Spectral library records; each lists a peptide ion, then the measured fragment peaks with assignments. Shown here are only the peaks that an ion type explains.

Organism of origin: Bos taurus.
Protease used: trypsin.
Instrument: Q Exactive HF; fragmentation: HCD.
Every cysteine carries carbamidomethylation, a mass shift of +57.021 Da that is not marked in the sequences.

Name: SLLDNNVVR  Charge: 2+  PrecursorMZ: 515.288
<pre>
- 158.093,1 (y1-NH3)
- 173.128,100 (a2)
- 175.119,11 (y1)
- 199.182,2 (internal LL-CO)
- 201.123,36 (b2)
- 227.177,1 (internal LL)
- 257.164,1 (y2-NH3)
- 274.188,4 (y2)
- 373.255,2 (y3)
- 457.204,1 (internal LDNN)
- 487.298,12 (y4)
- 584.314,2 (y5-NH3)
- 601.342,13 (y5)
- 699.342,2 (y6-NH3)
- 716.366,22 (y6)
- 812.428,2 (y7-NH3)
- 829.452,26 (y7)
</pre>
Assignment confidence: 99%